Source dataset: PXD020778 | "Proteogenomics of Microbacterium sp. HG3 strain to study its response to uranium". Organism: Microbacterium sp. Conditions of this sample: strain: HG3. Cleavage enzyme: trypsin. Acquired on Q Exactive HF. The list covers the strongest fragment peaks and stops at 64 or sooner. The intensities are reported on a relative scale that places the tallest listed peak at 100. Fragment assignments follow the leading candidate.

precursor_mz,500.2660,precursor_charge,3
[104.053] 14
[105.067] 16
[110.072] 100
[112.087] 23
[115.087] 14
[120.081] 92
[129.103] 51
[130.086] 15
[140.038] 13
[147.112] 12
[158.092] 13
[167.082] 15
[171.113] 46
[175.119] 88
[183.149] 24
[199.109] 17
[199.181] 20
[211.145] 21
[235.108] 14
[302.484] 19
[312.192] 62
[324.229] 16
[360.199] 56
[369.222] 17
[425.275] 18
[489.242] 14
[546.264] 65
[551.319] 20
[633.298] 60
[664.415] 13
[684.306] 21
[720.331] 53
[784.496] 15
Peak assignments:
175.12  y1
360.20  y3
489.24  y4
546.26  y5
633.30  y6
720.33  y7
199.11  b2
312.19  b3
425.28  b4
158.09  y1-NH3
171.11  a2
183.15  int(PL-CO)
211.15  int(PL)
324.23  int(PLI)
112.09  imm R-NH3
Proposed peptides:
#1 TPLIISGPSSGEANR - 99%
Modified residues: none
Molecular formula: C63H107N19O23
Error: -1.7 ppm
Matched intensity: 54%
Cleavages seen: 9 of 14
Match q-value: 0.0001
Protein: Protein translocase subunit SecA (secA, A0AAJ5V9M0)
Measured neutral mass: 1497.776 Da
Residues the ladder does not order: T1-P2, I5-P8, A13-N14